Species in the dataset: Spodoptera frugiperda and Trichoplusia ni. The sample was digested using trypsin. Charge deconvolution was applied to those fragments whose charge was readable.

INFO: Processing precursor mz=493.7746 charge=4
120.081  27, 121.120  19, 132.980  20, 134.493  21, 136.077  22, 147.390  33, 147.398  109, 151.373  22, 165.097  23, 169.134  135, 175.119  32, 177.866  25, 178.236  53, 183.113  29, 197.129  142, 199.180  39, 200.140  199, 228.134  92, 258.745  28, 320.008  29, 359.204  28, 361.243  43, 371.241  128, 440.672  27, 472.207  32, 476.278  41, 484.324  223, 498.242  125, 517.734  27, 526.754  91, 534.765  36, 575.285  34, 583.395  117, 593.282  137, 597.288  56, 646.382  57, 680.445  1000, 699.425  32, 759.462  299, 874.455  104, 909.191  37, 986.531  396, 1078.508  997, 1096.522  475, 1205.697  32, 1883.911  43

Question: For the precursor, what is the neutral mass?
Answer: Using (m/z − 1.00728) × 4, the mass is 1971.069 Da.

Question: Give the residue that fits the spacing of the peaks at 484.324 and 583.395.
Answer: The distance between the peaks is 99.071, which fits the residue mass of valine (V), 99.068.

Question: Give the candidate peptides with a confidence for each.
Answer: SDRPHPTFGTPVPVLPVR - 99%

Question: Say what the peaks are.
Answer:
680.45  y_6
1078.51  b_10-H2O
1096.52  b_10
484.32  y_4
197.13  internal PV
593.28  b_5
169.13  internal PV-CO
371.24  y_3
498.24  b_9^2+
583.40  y_5
597.29  b_11^2+
175.12  y_1
120.08  immonium F

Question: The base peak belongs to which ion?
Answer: The peak at m/z 680.445 is the ion y_6, which here means the last 6 residues (PVLPVR), charge 1+.

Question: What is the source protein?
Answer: Tenascin-like protein (LOC118263566, A0A9R0E8I2, Spodoptera frugiperda), residues 196 to 213 (not unique: other genes encoding it, 2).

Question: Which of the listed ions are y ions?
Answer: y1, y3, y4, y5 and y6.